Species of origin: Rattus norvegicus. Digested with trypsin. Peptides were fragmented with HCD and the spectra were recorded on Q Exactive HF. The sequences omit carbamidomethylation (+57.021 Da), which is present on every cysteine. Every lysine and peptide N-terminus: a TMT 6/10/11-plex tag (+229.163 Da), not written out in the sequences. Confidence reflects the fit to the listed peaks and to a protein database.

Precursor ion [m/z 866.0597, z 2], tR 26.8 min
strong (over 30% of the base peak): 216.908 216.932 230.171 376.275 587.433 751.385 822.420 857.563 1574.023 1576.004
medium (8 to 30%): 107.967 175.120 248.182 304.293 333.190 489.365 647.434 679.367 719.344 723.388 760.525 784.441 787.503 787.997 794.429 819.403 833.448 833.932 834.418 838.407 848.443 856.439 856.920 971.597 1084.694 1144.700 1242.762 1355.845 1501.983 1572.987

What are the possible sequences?
KQQQLSALK
Reliability: 99%

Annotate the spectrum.
376.28 y1, 489.37 y2, 647.43 y4, 760.53 y5, 1144.70 y8, 587.43 b1, 971.60 b4, 1084.69 b5, 1242.76 b7, 1355.85 b8, 857.56 prec-NH3++, 230.17 cleaved tag

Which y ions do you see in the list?
y1, y2, y4, y5 and y8.

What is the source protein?
Myosin-10 (Myh10, Q9JLT0), residues 809 to 817.

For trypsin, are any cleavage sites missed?
No cut occurred after K1, so the count is 1.

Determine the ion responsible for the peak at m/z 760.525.
Ion: y5. m/z: 760.525. Corresponds to the last 5 residues (LSALK), charge 1+.